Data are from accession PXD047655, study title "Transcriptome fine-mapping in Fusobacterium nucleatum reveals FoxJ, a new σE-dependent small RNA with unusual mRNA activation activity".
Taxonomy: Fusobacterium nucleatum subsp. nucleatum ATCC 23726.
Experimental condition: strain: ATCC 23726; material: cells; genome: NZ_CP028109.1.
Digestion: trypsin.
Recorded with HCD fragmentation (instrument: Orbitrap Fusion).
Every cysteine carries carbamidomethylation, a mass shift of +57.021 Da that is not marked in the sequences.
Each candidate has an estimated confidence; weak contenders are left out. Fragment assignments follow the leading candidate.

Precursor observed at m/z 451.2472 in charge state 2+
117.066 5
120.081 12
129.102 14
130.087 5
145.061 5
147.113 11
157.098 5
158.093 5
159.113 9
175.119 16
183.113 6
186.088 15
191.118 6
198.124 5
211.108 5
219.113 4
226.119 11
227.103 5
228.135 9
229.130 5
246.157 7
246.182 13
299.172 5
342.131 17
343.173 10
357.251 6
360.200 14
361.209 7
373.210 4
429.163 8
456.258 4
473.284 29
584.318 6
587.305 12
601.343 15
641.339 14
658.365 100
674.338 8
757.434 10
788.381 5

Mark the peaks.
y1 at 175.12, y2 at 246.16, y3 at 360.20, y4 at 473.28, y5 at 601.34, y6 at 658.37, y7 at 757.43, b2 at 145.06, y1-17 at 158.09, y2-17 at 229.13, y3-17 at 343.17, y4-17 at 456.26, y5-17 at 584.32, y6-17 at 641.34, b3-18 at 226.12, a2 at 117.07, int VG-28 at 129.10, int VG at 157.10, int GQ at 186.09, int GQL at 299.17

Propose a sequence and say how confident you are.
- GSVGQLNAR | confident, 99%
Likely also present: INSPEDVK (2+), giving y1 at 147.11, b2 at 228.14, y2 at 246.18, y3 at 361.21, y5 at 587.31, y6 at 674.34, y7 at 788.38